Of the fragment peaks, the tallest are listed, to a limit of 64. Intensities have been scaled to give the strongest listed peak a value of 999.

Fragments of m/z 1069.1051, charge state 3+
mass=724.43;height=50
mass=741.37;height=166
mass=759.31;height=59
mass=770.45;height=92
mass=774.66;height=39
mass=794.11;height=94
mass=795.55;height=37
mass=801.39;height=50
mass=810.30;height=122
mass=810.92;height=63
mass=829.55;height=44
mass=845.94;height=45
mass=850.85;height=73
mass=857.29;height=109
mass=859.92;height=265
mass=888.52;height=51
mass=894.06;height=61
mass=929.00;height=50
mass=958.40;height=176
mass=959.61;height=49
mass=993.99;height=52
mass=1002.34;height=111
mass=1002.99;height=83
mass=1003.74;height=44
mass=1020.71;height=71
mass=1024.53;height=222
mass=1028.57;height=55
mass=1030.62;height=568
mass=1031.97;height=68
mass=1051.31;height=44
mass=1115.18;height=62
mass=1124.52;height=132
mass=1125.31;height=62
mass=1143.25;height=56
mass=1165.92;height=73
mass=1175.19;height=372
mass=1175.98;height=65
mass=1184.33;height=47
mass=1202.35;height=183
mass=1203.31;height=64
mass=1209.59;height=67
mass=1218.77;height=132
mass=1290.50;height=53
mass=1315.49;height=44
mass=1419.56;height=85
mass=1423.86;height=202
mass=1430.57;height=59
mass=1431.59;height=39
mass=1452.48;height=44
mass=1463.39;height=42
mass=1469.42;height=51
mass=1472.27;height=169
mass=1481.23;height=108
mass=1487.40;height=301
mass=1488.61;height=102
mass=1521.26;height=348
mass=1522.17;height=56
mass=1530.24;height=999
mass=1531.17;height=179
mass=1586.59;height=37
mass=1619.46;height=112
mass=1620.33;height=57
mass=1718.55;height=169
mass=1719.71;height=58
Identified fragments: {"y_7": 770.45, "y_8": 857.29, "y_11": 1202.35, "y_12": 1315.49, "y_13": 1430.57, "y_14": 1487.40, "y_15": 1586.59, "y_15(2+)": 794.11, "y_16(2+)": 829.55, "y_17(2+)": 894.06, "y_19(2+)": 1031.97, "b_10": 1143.25, "b_11": 1290.50, "b_12": 1419.56, "b_14": 1619.46, "b_14(2+)": 810.30, "b_15": 1718.55, "b_15(2+)": 859.92, "b_16(2+)": 888.52, "b_18(2+)": 1002.34, "b_20(2+)": 1124.52, "b_21(2+)": 1175.19, "b_22(2+)": 1218.77, "b_25(2+)": 1423.86, "b_28(2+)": 1530.24, "y_8-H3PO4": 759.31, "y_11-H2O": 1184.33, "b_28-H3PO4(2+)": 1481.23, "b_28-H2O(2+)": 1521.26, "y_9 or y_18(2+)": 958.40, "y_11 M+1": 1203.31, "b_14 M+1": 1620.33, "b_15 M+1": 1719.71}
Proposed peptides:
1) SSMVEHEVEDFEEAVGDLDETSS(+79.97)NEGGVK - 70%
2) SSMVEHEVEDFEEAVGDLDETS(+79.97)SNEGGVK - 30%
Protein match: Translocase of chloroplast 132, chloroplastic (TOC132, Q9SLF3) | Taxon: Arabidopsis thaliana | Measured neutral mass: 3204.293 Da

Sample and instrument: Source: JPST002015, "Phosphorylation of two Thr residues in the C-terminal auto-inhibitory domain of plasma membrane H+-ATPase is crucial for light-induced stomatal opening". Organism of origin: Arabidopsis thaliana. The study asks how blue light activates the plasma membrane H+-ATPase in Arabidopsis guard cells. Guard cell protoplasts pre-illuminated with red light were given a blue light pulse and sampled before and at timepoints after the pulse for phosphoproteome analysis. Site-directed mutants of AHA1 phosphosites were used to test function. Sample details: material: guard cell protoplasts; extract: phosphopeptides (HAMMOC enrichment). The digesting enzyme was trypsin. Mass spectrometer: LTQ Orbitrap. MS2 resolution: low (0.5 m/z tolerance).